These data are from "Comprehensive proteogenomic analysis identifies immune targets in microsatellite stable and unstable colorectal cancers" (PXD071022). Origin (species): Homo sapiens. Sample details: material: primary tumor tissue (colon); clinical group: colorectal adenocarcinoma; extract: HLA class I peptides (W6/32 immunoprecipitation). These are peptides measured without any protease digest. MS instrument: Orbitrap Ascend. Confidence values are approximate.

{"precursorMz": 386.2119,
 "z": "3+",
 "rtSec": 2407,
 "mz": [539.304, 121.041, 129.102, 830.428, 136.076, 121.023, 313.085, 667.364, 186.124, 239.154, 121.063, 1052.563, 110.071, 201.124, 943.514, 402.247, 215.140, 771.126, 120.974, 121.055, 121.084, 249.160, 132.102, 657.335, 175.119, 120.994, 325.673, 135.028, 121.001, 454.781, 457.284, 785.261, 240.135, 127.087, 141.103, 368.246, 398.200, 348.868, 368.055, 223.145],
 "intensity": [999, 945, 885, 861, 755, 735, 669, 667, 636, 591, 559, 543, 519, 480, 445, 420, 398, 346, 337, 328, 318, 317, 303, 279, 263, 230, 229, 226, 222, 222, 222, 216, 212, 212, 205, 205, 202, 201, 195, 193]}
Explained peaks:
| m/z | ion |
|---|---|
| 175.119 | y1 +R |
| 402.247 | y3 +NL |
| 539.304 | y4 +H |
| 667.364 | y5 +Q |
| 830.428 | y6 +Y |
| 943.514 | y7 +L |
| 325.673 | y5-NH3++ |
| 186.124 | a2 |
| 110.071 | imm(H) |
| 136.076 | imm(Y) |
Proposed peptides:
1. NVLYQHNLR (0.99)
Modifications: none | Molecular formula: C51H81N17O14 | Monoisotopic mass: 1155.6149 Da | Precursor mass error: -0.9 ppm | Explained intensity: 35% | Bond coverage: 6 of 8 | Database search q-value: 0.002 | Protein match: Signal transducer and activator of transcription 3 (STAT3, P40763) | Residues: 76-84 | Taxon: Homo sapiens | Precursor neutral mass: 1155.614 Da | Order not fixed by the main ion series: N1-V2, N7-L8